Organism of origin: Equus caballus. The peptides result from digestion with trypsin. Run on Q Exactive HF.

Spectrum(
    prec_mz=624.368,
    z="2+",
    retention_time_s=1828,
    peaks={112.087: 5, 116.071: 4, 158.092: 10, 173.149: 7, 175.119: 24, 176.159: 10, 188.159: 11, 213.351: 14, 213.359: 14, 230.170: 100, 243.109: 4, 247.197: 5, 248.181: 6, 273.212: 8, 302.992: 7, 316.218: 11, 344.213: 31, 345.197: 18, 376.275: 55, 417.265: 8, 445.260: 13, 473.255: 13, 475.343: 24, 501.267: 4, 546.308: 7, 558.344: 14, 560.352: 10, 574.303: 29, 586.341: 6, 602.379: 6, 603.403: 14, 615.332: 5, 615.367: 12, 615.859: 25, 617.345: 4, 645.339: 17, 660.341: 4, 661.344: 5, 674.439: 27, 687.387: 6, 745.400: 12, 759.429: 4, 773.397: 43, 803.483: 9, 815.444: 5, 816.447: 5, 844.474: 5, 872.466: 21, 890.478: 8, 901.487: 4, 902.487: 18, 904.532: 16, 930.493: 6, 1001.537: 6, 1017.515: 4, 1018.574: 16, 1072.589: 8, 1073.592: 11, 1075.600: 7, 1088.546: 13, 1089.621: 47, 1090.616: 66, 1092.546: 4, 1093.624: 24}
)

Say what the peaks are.
m/z 230.170: tag ion
m/z 316.218: a1
m/z 344.213: b1
m/z 376.275: y1
m/z 417.265: a2
m/z 445.260: b2
m/z 475.343: y2
m/z 546.308: a3
m/z 574.303: b3
m/z 603.403: y3
m/z 615.367: parent-H2O++
m/z 615.859: parent-NH3++
m/z 617.345: a4
m/z 645.339: b4
m/z 674.439: y4
m/z 745.400: a5
m/z 773.397: b5
m/z 803.483: y5
m/z 844.474: a6
m/z 872.466: b6
m/z 904.532: y6

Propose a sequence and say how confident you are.
[TMT6plex]-NTEAQVK[TMT6plex], probability 99%
Looks chimeric with: [TMT6plex]-DQITAGNAAR (2+), giving y1 175.119, b2 473.255, b3 586.341, y7 660.341, b4 687.387, b6 815.444, y9 901.487